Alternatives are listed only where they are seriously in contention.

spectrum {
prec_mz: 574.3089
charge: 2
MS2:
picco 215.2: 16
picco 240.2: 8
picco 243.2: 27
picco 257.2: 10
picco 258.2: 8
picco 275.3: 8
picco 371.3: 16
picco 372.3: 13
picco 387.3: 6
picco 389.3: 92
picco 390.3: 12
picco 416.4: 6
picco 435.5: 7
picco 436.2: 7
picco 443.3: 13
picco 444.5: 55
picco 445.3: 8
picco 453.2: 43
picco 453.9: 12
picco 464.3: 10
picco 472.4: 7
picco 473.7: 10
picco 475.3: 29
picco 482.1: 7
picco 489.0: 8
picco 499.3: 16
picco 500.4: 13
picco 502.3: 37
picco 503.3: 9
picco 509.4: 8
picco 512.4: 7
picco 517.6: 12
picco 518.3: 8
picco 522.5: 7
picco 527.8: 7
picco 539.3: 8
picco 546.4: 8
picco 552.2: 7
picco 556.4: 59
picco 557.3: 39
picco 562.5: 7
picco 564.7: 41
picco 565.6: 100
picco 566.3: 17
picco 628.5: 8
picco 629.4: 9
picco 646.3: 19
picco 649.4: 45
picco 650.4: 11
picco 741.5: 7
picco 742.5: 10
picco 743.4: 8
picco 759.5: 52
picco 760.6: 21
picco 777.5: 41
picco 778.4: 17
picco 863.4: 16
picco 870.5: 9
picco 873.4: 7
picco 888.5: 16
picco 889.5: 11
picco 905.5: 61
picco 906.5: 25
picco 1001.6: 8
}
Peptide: IEQQFLNQK
Reliability: 99%
Elemental formula: C51H82N14O16 | Mass error: -0.1 ppm | Intensity explained: 60% | Cleavages seen: 7 of 8 | Observed mass: 1146.603 Da | Order taken from the database: I1-E2
Explained peaks: {"215.2": "a2", "243.2": "b2", "257.2": "y2-H2O", "275.3": "y2", "371.3": "b3", "389.3": "y3", "390.3": "y3 isotope", "453.2": "y7 2+", "499.3": "b4", "502.3": "y4", "503.3": "y4 isotope", "565.6": "precursor-H2O 2+", "629.4": "b5-NH3", "646.3": "b5", "649.4": "y5", "650.4": "y5 isotope", "741.5": "b6-H2O", "742.5": "b6-NH3", "759.5": "b6", "760.6": "b6 isotope", "777.5": "y6", "778.4": "y6 isotope", "873.4": "b7", "888.5": "y7-NH3", "889.5": "y7-NH3 isotope", "905.5": "y7", "906.5": "y7 isotope", "1001.6": "b8"}

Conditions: Species in the dataset: Bathymodiolus thermophilus and Bathymodiolus azoricus. Sample conditions: material: gill tissue. Enzyme used for proteolysis: trypsin. Low-resolution MS/MS; allow 0.5 m/z on fragment masses.